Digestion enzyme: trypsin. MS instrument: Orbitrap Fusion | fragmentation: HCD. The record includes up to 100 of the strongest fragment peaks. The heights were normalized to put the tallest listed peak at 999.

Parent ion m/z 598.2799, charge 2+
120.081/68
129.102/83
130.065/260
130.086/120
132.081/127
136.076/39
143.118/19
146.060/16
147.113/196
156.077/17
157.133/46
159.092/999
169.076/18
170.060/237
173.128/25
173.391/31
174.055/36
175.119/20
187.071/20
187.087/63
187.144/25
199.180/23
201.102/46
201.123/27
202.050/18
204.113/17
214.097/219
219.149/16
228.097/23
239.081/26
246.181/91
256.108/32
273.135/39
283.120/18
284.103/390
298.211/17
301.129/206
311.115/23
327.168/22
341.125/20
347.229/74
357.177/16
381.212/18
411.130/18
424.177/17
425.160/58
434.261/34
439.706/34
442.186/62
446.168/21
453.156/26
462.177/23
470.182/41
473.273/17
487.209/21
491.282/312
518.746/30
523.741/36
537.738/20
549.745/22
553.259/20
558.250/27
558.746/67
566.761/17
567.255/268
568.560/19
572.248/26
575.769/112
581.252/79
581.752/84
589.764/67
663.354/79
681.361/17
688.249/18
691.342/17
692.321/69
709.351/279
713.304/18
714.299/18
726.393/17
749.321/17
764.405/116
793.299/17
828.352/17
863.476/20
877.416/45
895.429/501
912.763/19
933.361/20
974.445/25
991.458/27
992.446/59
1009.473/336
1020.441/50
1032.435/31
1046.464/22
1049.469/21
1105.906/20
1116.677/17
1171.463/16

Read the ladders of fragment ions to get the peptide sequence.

At charge 2+, a precursor m/z of 598.2799 gives a neutral mass of 1194.545 Da.

With water plus a proton (19.018) as the starting point, the y ladder from the C-terminus reads:
y1 147.113: +128.095 = K
y2 246.181: +99.068 = V
y3 347.229: +101.048 = T
y4 434.261: +87.032 = S
y5 491.282: +57.021 = G
y ion 709.351: +218.069 = tentatively A + M(+15.99), or M + S, order unknown
y ion 895.429: +186.078 = W
y ion 1009.473: +114.044 = N
Last y -> MH+ (whole peptide): 186.08 = W

b ions read from the N-terminal end; the starting point is a proton (1.007):
b2 301.129: +300.122 = tentatively H + Y, or N + W, order unknown
b3 487.209: +186.080 = W

That gives WNW[gap 218.069]GSTVK; these steps do not settle the rest.

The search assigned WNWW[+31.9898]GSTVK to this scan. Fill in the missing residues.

- W[+31.9898]: calculated 218.069, observed 218.069
Peptide mass: 1194.546 Da (calculated).

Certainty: good, 90%
Assignments: immonium W at 159.092 | y7 at 895.429 | b2-NH3 at 284.103 | y8 at 1009.473 | y5 at 491.282 | y6 at 709.351 | b2 at 301.129 | y1 at 147.113 | y1-NH3 at 130.086 | y2 at 246.181 | y1-H2O at 129.102 | y3 at 347.229 | y6-NH3 at 692.321 | p-NH3++ at 589.764 | y8-NH3 at 992.446 | y7-H2O at 877.416 | b3-NH3 at 470.182 | a2 at 273.135 | y4 at 434.261 | y7-NH3++ at 439.706 | y8-H2O at 991.458 | int. TV at 201.123 | int. TV-CO at 173.128 | int. WW[+31.9898]G at 462.177 | b3 at 487.209 | b2-H2O at 283.120 | b4-NH3 at 688.249 | y5-H2O at 473.273 | y6-H2O at 691.342